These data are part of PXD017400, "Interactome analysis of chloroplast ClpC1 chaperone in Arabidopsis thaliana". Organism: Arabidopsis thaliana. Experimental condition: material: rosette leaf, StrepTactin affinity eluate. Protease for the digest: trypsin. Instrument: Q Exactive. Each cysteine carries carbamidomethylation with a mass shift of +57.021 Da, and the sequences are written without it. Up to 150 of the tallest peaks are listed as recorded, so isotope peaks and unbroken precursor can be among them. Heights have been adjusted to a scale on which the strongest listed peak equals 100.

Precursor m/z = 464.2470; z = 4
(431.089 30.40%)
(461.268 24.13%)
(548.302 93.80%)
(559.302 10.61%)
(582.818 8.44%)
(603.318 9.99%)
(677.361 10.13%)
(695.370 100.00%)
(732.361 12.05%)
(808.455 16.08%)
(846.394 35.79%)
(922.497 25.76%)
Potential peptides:
- TVTKEMLENLFSEKGK 90%
PTMs: none; Chemical formula: C81H136N20O27S; Theoretical neutral mass: 1852.9605 Da; Intensity explained: 77%; Backbone bonds with an ion: 7 of 15; Order taken from the database: T1-E5, L7-E8, E13-K16
Interpreted peaks: y_4 at 461.27, y_5 at 548.30, y_6 at 695.37, y_7 at 808.46, y_8 at 922.50, y_10^2+ at 582.82, b_5 at 559.30, y_6-H2O at 677.36